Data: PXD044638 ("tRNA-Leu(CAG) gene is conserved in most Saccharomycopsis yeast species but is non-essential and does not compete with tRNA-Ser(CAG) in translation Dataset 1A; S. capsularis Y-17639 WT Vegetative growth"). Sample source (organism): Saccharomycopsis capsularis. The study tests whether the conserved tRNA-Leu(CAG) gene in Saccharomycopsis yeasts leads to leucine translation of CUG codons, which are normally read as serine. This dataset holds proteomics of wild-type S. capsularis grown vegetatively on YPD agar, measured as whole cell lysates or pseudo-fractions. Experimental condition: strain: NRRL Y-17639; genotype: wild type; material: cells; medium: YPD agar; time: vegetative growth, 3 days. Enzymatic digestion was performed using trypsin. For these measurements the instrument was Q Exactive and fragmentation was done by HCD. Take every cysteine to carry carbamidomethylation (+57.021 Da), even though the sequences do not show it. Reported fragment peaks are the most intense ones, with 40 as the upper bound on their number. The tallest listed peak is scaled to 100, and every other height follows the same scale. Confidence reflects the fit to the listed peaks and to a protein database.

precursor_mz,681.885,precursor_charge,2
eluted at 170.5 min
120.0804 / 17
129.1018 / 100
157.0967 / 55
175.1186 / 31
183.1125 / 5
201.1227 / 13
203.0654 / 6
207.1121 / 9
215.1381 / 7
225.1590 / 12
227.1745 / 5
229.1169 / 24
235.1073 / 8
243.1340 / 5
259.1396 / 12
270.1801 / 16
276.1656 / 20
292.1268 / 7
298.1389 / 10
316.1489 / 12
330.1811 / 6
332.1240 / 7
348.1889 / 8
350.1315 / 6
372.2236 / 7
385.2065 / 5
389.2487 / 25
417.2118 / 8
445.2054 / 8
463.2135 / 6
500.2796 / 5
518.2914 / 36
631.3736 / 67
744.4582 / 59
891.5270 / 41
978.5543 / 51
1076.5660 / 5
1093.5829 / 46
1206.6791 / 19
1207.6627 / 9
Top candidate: not identified
Precursor neutral mass: 1361.755 Da